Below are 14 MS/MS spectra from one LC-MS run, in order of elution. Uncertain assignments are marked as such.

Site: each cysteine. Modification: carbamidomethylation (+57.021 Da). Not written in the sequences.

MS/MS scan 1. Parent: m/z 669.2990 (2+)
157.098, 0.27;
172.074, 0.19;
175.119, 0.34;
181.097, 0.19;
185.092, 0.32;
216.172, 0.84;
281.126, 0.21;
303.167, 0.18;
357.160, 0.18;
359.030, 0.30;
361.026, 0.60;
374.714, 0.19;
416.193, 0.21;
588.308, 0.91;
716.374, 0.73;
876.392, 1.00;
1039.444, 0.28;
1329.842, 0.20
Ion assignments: y1 (175.12); y5 (588.31); y7 (716.37); y8 (876.39); y9 (1039.44); b4-18 (281.13); int. PS-28 (157.10); int. PS (185.09)
Assignment: GGPSYCGAPTSQR
Certainty: 0.90
Competing matches: none

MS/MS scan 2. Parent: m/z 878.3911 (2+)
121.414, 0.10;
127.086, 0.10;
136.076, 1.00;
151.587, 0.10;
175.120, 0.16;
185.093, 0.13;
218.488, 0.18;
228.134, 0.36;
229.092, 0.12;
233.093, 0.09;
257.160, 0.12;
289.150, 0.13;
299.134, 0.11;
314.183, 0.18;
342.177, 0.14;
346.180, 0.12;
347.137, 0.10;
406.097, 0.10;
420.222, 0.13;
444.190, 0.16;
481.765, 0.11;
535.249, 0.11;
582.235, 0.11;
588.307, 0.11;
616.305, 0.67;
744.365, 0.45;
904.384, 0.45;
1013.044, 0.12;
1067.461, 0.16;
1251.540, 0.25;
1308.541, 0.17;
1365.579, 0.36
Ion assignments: y1 (175.12); y5 (616.31); y7 (744.37); y8 (904.38); y9 (1067.46); y11 (1251.54); y12 (1308.54); y13 (1365.58); b3 (228.13); y8-17^2 (444.19); int. PS (185.09); int. GGPS (299.13); immonium Y (136.08)
Assignment: GGLYGGPSYCGAPTS[Formyl]QR
Certainty: 0.65
Competing matches: GGLYGGPSYCGAPT[Formyl]SQR (confidence 0.25)
Positional isomers that this scan does not fully resolve.

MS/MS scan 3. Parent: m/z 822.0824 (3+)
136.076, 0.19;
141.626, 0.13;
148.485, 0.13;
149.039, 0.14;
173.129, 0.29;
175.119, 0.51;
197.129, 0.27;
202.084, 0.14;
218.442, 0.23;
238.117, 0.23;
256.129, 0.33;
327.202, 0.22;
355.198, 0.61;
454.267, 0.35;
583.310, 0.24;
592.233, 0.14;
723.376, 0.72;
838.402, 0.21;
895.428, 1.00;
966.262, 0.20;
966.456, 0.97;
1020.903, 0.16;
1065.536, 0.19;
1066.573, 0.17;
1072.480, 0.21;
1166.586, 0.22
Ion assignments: y1 (175.12); y6 (723.38); y7 (838.40); y8 (895.43); y9 (966.46); y10 (1065.54); y11 (1166.59); b3 (256.13); b4 (355.20); b5 (454.27); b6 (583.31); b13 (1072.48); b3-18 (238.12); a4 (327.20); int. GGS (202.08); immonium Y (136.08)
Assignment: PSAVVEGGSSGSGLLTVAGDGSYQLR
Certainty: 0.90
Competing matches: none

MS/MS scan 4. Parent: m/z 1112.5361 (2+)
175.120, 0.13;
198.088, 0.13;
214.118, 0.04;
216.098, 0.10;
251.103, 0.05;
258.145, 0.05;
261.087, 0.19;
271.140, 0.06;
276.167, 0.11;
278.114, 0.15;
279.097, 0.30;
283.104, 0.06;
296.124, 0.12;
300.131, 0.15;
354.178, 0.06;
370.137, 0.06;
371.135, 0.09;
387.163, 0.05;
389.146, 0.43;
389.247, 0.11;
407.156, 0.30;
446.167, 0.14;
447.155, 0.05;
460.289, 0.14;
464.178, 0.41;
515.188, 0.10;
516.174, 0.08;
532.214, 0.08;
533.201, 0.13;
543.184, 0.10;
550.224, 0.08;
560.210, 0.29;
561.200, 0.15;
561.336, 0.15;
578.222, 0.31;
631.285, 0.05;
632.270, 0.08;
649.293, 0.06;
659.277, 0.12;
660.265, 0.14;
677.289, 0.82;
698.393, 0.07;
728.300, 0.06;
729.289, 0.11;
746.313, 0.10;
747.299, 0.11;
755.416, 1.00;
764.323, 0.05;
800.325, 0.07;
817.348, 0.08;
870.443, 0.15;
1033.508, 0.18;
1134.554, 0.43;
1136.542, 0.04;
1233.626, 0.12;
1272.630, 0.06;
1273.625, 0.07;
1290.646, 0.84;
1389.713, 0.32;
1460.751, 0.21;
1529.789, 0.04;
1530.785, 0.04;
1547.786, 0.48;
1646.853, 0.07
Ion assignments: y1 (175.12); y2 (276.17); y3 (389.25); y4 (460.29); y5 (561.34); y6 (698.39); y7 (755.42); y8 (870.44); y9 (1033.51); y10 (1134.55); y11 (1233.63); y12 (1290.65); y13 (1389.71); y14 (1460.75); y15 (1547.79); y16 (1646.85); b2 (279.10); b3 (407.16); b4 (464.18); b5 (578.22); b6 (677.29); b7 (764.32); y12-18 (1272.63); y12-17 (1273.63); b2-18 (261.09); b3-18 (389.15); b4-18 (446.17); b4-17 (447.16); b5-18 (560.21); b5-17 (561.20); b6-18 (659.28); b6-17 (660.27); b7-18 (746.31); b7-17 (747.30); b8-18 (817.35); a2 (251.10); a5 (550.22); a6 (649.29); int. SQ-18 (198.09); int. NV (214.12); int. SQ (216.10); int. VSA (258.15); int. GNV (271.14); int. QGN (300.13); int. SQGN (387.16)
Assignment: [Formyl]-YSQGNVSAVGVTYDGHTALTR
Certainty: 0.70
Competing matches: YS[Formyl]QGNVSAVGVTYDGHTALTR (confidence 0.20)
Positional isomers that this scan does not fully resolve.

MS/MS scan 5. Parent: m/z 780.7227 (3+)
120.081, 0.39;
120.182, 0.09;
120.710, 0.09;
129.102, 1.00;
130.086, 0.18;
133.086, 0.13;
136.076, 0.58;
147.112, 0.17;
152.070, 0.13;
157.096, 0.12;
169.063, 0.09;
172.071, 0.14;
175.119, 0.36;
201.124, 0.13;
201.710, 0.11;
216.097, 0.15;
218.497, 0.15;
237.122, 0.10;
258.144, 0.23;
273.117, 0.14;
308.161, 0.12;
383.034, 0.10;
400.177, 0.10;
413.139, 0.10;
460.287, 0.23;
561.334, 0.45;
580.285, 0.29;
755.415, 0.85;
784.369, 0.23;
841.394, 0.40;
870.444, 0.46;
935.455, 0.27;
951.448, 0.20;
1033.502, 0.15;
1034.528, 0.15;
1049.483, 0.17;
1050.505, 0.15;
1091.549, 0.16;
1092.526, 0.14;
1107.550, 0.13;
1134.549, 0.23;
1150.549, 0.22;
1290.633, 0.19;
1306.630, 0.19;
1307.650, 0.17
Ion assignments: none
Assignment: no reliable match

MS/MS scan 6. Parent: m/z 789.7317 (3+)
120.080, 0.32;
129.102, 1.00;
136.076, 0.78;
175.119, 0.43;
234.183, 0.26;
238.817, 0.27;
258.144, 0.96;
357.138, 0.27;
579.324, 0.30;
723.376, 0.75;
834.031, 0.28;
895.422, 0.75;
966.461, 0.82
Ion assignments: y1 (175.12); y4 (579.32); y6 (723.38); y8 (895.42); y9 (966.46); b3 (258.14); immonium Y (136.08)
Assignment: SAVVEGGSSGSGLLTVAGDGSYQLR
Certainty: 0.90
Competing matches: none

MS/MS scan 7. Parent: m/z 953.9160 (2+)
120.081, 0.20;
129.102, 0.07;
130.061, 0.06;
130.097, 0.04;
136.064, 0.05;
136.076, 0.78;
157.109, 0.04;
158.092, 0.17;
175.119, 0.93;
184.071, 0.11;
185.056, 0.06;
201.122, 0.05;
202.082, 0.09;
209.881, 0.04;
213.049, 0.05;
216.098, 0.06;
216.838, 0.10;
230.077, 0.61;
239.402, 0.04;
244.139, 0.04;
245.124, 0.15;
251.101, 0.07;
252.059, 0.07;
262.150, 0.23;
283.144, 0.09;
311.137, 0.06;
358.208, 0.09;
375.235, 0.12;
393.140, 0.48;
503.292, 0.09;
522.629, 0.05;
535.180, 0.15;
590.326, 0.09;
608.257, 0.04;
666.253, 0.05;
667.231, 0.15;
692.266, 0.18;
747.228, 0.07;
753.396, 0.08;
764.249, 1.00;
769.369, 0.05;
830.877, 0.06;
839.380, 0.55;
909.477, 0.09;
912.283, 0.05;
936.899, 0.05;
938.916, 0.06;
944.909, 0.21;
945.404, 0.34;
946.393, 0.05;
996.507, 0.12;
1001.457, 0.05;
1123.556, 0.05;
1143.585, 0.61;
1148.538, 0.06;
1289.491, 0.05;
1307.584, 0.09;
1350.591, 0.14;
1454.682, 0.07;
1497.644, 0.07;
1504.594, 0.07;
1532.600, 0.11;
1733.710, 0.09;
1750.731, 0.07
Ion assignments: y1 (175.12); y2 (262.15); y3 (375.24); y4 (503.29); y5 (590.33); y6 (753.40); y8 (909.48); y9 (996.51); y10 (1143.59); y14^2 (839.38); b2 (230.08); b3 (393.14); b6 (764.25); b13 (1532.60); y1-18 (157.11); y1-17 (158.09); y2-18 (244.14); y2-17 (245.12); y3-17 (358.21); y12-17 (1350.59); b2-17 (213.05); b6-17 (747.23); a2 (202.08); a13 (1504.59); parent-18^2 (944.91); parent-17^2 (945.40); int. IS (201.12); int. SQ (216.10); int. YS (251.10); int. YF-28 (283.14); int. YF (311.14); int. YFSD[Cation:Na] (535.18); immonium F (120.08); immonium Y (136.08)
Assignment: NDYFSDFSGVYSQISR plus a sodium ion in place of a proton (+21.982 Da), site not determined
Certainty: 0.90
Competing matches: none

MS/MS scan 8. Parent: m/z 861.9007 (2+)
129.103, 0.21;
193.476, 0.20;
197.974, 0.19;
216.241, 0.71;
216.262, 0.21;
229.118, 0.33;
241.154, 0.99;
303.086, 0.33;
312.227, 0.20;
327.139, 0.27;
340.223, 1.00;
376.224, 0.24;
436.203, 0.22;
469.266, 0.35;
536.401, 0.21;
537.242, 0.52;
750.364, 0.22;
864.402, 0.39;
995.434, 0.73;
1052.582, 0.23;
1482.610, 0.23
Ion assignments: y3 (436.20); y4 (537.24); y6 (750.36); y7 (864.40); y8 (995.43); b2 (241.15); b3 (340.22); b4 (469.27); a3 (312.23); int. VE (229.12)
Assignment: [Formyl]-LVVECVMNNVTCTR
Certainty: 0.90
Competing matches: none

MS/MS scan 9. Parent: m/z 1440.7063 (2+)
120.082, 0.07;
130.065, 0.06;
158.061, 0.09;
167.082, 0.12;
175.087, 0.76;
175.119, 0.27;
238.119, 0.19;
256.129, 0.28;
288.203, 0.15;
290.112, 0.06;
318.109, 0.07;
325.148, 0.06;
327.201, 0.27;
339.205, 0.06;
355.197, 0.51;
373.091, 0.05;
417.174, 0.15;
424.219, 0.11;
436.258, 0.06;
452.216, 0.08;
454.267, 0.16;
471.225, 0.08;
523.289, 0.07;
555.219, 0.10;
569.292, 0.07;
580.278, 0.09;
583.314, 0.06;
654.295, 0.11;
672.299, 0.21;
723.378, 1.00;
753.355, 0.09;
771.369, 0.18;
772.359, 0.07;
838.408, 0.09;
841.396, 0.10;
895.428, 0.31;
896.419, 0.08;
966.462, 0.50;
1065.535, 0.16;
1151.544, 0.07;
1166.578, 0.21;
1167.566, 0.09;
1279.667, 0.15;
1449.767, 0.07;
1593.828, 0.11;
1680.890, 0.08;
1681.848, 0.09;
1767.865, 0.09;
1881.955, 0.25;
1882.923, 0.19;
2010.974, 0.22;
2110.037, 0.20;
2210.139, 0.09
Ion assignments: y1 (175.12); y2 (288.20); y6 (723.38); y7 (838.41); y8 (895.43); y9 (966.46); y10 (1065.54); y11 (1166.58); y12 (1279.67); y14 (1449.77); y16 (1593.83); y20 (1881.96); y21 (2010.97); y22 (2110.04); b3 (417.17); b6 (672.30); b7 (771.37); b6-18 (654.30); b7-18 (753.36); int. PSA-18 (238.12); int. PSA (256.13); int. DW[Oxidation]-28 (290.11); int. DW[Oxidation] (318.11); int. PSAV (355.20); int. PSAVV (454.27)
Assignment: VDW[Oxidation]PSAVVEGGSSGSGLLTVAGDGSYQLR
Certainty: 0.70
Competing matches: none

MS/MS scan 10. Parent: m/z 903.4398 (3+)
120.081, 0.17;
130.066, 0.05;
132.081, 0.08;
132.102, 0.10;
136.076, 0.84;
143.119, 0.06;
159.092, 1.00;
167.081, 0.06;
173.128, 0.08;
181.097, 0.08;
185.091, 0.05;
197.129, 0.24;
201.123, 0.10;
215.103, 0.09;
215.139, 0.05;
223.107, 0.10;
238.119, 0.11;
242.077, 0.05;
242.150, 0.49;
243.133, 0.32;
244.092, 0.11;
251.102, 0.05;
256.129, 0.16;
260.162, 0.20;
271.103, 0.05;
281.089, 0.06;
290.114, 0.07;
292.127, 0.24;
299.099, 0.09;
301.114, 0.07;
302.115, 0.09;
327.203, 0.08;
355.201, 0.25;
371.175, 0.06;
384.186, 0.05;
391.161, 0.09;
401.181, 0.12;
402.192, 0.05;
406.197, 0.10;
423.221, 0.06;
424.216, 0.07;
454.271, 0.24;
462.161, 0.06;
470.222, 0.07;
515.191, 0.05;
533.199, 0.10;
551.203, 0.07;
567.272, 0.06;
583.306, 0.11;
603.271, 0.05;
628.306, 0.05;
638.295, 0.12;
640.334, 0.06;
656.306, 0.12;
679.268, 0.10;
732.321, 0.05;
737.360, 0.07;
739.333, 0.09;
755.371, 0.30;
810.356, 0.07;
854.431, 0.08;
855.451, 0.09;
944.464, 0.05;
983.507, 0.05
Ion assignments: y1 (132.10); y2 (260.16); y3 (423.22); y5 (567.27); y7 (739.33); y8 (810.36); b2 (215.10); b3 (401.18); b6 (656.31); b7 (755.37); b8 (854.43); y2-18 (242.15); y2-17 (243.13); y3-17 (406.20); b6-18 (638.30); b7-18 (737.36); a6 (628.31); int. PS-18 (167.08); int. TV-28 (173.13); int. PS (185.09); int. LT-18 (197.13); int. TV (201.12); int. LT (215.14); int. SY-28 (223.11); int. PSA-18 (238.12); int. EGG (244.09); int. SY (251.10); int. PSA (256.13); int. YQ (292.13); int. AGDG (301.11); int. DW (302.12); int. PSAVVE (583.31); immonium Y (136.08); immonium W (159.09)
Assignment: VDWPSAVVEGGSSGSGLLTVAGDGSYQL
Certainty: 0.90
Competing matches: none

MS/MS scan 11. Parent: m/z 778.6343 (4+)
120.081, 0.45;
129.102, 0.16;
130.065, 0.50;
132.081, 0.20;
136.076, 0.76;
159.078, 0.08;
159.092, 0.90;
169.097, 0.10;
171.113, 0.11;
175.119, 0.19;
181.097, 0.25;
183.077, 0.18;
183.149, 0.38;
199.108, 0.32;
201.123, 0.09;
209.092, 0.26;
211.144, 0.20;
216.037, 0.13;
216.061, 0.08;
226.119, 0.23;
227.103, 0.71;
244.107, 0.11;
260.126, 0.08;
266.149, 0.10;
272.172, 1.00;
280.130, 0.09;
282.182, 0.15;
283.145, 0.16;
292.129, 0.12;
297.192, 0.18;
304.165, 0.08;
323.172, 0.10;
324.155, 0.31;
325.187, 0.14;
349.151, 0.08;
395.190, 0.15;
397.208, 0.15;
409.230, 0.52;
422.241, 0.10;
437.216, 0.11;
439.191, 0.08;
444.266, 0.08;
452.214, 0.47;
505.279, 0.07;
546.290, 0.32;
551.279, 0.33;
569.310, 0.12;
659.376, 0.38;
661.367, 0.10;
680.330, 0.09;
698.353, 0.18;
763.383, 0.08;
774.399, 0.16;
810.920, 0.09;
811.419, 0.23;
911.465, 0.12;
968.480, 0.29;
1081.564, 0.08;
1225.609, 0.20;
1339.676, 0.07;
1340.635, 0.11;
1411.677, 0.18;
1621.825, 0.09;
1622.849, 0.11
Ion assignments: y1 (175.12); y2 (272.17); y3 (409.23); y4 (546.29); y5 (659.38); y6 (774.40); y7 (911.47); y8 (968.48); y9 (1081.56); y11 (1225.61); y15^2 (810.92); b2 (227.10); b3 (324.16); b4 (395.19); b5 (452.21); b6 (551.28); b7 (698.35); b2-18 (209.09); b27-18^2 (1411.68); a2 (199.11); int. SA (159.08); int. PA (169.10); int. LG (171.11); int. PI-28 (183.15); int. SL (201.12); int. PI (211.14); int. PAG (226.12); int. GW (244.11); int. SAT (260.13); int. PPA (266.15); int. PIA (282.18); int. YQ (292.13); int. GVF (304.17); int. PPAG (323.17); int. PAGV (325.19); int. YQG (349.15); int. PPAGV (422.24); int. PPAGVF (569.31); immonium F (120.08); immonium Y (136.08); immonium W (159.09)
Assignment: [Formyl]-TPPAGVFYQGWSATPIANGSLGHDIHHPR
Certainty: 0.90
Competing matches: none

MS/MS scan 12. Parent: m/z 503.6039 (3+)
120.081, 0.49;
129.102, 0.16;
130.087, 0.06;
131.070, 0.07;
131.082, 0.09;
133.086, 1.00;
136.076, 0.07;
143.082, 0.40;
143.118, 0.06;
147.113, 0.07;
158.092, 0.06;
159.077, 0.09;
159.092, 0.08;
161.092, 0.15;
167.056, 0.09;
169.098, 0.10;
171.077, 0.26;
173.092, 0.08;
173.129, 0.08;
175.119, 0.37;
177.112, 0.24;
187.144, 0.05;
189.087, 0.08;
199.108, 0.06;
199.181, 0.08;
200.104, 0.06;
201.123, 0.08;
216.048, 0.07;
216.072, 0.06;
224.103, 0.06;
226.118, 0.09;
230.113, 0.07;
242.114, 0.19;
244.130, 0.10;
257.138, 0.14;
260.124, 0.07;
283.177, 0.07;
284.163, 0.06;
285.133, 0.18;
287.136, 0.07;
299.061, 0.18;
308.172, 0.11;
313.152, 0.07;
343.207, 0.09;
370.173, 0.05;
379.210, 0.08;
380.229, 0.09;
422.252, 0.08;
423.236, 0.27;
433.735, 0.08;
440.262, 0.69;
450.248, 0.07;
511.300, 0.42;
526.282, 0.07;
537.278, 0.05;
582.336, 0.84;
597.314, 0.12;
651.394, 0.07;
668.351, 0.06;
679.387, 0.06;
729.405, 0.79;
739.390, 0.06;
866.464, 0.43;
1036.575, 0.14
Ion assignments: y1 (175.12); y3 (343.21); y4 (440.26); y5 (511.30); y6 (582.34); y7 (729.41); y8 (866.46); y8^2 (433.74); y10 (1036.58); b2 (143.08); b3 (244.13); y1-17 (158.09); y4-18 (422.25); y4-17 (423.24); b3-18 (226.12); b4-18 (313.15); int. SA-28 (131.08); int. SA (159.08); int. TS-28 (161.09); int. AP (169.10); int. TS-18 (171.08); int. AT (173.09); int. TS (189.09); int. AAG (200.10); int. SAA (230.11); int. ATS-18 (242.11); int. HF-28 (257.14); int. ATS (260.12); int. HF (285.13); int. SAAG (287.14); int. GIH (308.17); int. AGIH (379.21); immonium F (120.08)
Assignment: AATSAAGIHFAAPPAR
Certainty: 0.99
Competing matches: none

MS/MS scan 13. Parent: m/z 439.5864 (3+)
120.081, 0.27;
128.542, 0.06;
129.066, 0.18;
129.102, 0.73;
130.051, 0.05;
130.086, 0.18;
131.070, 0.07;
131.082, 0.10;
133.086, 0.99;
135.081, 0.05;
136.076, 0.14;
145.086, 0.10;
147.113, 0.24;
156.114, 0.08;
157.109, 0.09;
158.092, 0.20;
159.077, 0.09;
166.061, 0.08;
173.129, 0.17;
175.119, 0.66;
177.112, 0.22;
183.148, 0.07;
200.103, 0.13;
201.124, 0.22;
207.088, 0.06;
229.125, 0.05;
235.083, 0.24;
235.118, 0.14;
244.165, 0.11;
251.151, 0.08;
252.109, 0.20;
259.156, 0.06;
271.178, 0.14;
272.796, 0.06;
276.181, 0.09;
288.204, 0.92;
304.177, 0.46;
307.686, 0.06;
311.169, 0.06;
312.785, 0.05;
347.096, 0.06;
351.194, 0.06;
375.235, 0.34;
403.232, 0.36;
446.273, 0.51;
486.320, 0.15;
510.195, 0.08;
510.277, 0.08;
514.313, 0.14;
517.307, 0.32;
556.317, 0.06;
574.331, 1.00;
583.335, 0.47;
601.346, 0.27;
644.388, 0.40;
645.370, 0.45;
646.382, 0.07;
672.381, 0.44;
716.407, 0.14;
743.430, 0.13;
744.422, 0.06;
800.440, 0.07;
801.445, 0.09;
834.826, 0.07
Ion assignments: y1 (175.12); y2 (288.20); y3 (375.24); y4 (446.27); y5 (517.31); y5^2 (259.16); y6 (574.33); y7 (645.37); y8 (716.41); b2 (304.18); b4 (514.31); b5 (601.35); b6 (672.38); b8 (800.44); y1-18 (157.11); y1-17 (158.09); y2-17 (271.18); y6-18 (556.32); b5-18 (583.34); a2 (276.18); a4 (486.32); a6 (644.39); int. AG (129.07); int. SA-28 (131.08); int. SA (159.08); int. IS-28 (173.13); int. AAG (200.10); int. IS (201.12); immonium F (120.08)
Assignment: RFPISAAGAASLR
Certainty: 0.99
Competing matches: none

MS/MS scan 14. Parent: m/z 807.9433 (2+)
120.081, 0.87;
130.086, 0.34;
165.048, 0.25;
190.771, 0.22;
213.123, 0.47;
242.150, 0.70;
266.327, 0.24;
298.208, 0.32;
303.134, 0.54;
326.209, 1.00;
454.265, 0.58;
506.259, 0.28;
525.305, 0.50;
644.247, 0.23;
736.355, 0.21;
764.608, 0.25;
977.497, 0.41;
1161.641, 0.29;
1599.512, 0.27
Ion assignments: y4 (506.26); y6 (736.36); y8 (977.50); b2 (213.12); b3 (326.21); b4 (454.27); b5 (525.31); y1-17 (130.09); a3 (298.21); int. LQ (242.15)
Assignment: [Formyl]-ALLQAILQTEDMLK
Certainty: 0.90
Competing matches: none

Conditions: Digestion: trypsin. Instrument of acquisition: Q Exactive HF.